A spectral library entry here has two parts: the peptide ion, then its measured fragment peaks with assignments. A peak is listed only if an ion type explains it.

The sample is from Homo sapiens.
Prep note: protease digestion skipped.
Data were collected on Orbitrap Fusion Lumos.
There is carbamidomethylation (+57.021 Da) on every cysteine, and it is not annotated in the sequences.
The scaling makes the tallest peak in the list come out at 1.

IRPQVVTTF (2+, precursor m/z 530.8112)
m=120.081 i=0.20 <Imm-F>
m=166.086 i=0.34 <y1>
m=175.107 i=0.07 <internal-TT-28>
m=185.092 i=0.07 <internal-TT-18>
m=203.102 i=0.16 <internal-TT>
m=249.122 i=0.05 <y2-18>
m=253.166 i=0.09 <b2-17>
m=267.133 i=0.43 <y2>
m=270.192 i=0.09 <b2>
m=368.180 i=0.05 <y3>
m=495.303 i=0.09 <b4>
m=566.376 i=0.06 <a5>
m=594.371 i=0.56 <b5>
m=665.444 i=0.15 <a6>
m=693.439 i=1.00 <b6>
m=766.493 i=0.09 <a7>
m=776.475 i=0.42 <b7-18>
m=791.429 i=0.04 <y7>
m=794.488 i=1.00 <b7>
m=867.537 i=0.07 <a8>
m=877.524 i=0.58 <b8-18>
m=895.532 i=0.43 <b8>
ID confidence: 0.99

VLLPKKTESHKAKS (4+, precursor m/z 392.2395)
m=185.165 i=0.08 <a2>
m=213.159 i=0.03 <b2>
m=234.144 i=0.03 <y2>
m=305.182 i=0.02 <y3>
m=354.249 i=0.02 <internal-PKK>
m=433.275 i=0.03 <y4>
m=657.365 i=0.05 <y6>
m=887.460 i=0.09 <y8>
m=997.539 i=0.03 <y9-18>
m=1015.551 i=0.15 <y9>
m=1143.645 i=0.15 <y10>
m=1222.690 i=0.09 <y11-18>
m=1240.698 i=1.00 <y11>
m=1353.775 i=0.12 <y12>
m=1466.865 i=0.04 <y13>
ID confidence: 0.99

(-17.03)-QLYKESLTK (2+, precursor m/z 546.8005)
m=129.102 i=0.06 <y1-18>
m=130.086 i=0.01 <y1-17>
m=136.076 i=0.03 <Imm-Y>
m=147.112 i=0.03 <y1>
m=197.128 i=0.01 <a2>
m=248.160 i=0.02 <y2>
m=448.276 i=0.02 <y4>
m=559.306 i=0.01 <y5-18>
m=577.318 i=0.04 <y5>
m=645.323 i=0.02 <b5>
m=705.414 i=0.04 <y6>
m=732.354 i=0.02 <b6>
m=845.438 i=0.02 <b7>
m=868.472 i=0.07 <y7>
m=928.478 i=0.01 <b8-18>
m=946.487 i=0.02 <b8>
m=1092.590 i=1.00 <prec>
ID confidence: 0.99

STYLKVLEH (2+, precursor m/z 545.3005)
m=110.071 i=0.03 <Imm-H>
m=136.076 i=0.09 <Imm-Y>
m=156.076 i=0.13 <y1>
m=161.092 i=0.03 <a2>
m=189.087 i=0.04 <b2>
m=267.107 i=0.02 <y2-18>
m=285.119 i=0.03 <y2>
m=334.139 i=0.07 <b3-18>
m=352.149 i=0.05 <b3>
m=398.203 i=0.03 <y3>
m=465.232 i=0.02 <b4>
m=470.296 i=0.02 <internal-KVLE>
m=497.271 i=0.06 <y4>
m=625.366 i=0.13 <y5>
m=692.396 i=0.04 <b6>
m=738.450 i=0.11 <y6>
m=805.481 i=0.03 <b7>
m=901.513 i=0.32 <y7>
m=934.523 i=0.07 <b8>
m=1002.559 i=0.09 <y8>
m=1089.591 i=1.00 <prec>
ID confidence: 0.99